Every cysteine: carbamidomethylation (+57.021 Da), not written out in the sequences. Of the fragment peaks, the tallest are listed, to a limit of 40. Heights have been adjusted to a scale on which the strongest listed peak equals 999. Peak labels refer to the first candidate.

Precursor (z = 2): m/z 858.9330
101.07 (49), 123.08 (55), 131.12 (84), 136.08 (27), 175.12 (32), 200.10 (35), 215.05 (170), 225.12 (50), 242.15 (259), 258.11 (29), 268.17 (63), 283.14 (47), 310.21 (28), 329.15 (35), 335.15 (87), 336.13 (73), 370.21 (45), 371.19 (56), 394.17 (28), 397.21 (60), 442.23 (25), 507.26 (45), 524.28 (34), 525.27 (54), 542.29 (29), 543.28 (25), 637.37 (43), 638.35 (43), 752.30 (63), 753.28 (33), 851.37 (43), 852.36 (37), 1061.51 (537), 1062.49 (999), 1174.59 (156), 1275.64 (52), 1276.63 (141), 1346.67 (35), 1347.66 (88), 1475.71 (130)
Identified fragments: 175.12 y1 +R | 335.15 y2 +C | 752.30 y6 | 851.37 y7 +V | 1061.51 y9 +PI | 1174.59 y10 +L | 1275.64 y11 +T | 1346.67 y12 +A | 1475.71 y13 +Q(+0.98) | 242.15 b2 +LQ | 371.19 b3 +Q(+0.98) | 442.23 b4 +A | 543.28 b5 +T | 225.12 b2-NH3 | 525.27 b5-H2O | 638.35 b6-H2O | 258.11 internal QQ(+0.98) | 310.21 internal PIV | 329.15 internal QQ(+0.98)A | 101.07 Imm-Q
Possible peptides:
1. LQQ(+0.98)ATLPIVSNTDCR (probable)
Mods: deamidation on Q3
Calculated monoisotopic mass: 1715.8512 Da
Error: +0.1 ppm
Explained intensity: 46%
Bond coverage: 9 of 14
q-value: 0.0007
Observed mass: 1715.851 Da

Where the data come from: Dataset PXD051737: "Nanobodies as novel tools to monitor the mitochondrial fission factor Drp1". The specimen is from Homo sapiens. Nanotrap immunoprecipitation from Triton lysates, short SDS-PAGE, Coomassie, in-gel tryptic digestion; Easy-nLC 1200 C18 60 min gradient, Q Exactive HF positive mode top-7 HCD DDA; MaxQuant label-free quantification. Sample conditions: strain: HEK293; material: cell lysate pull-down (bound fraction); extract: nanotrap immunoprecipitation. The sample was digested using trypsin. Analysis was carried out on Q Exactive HF. These are deconvoluted peaks, so an ion of higher charge, the precursor included, can appear at its 1+ m/z.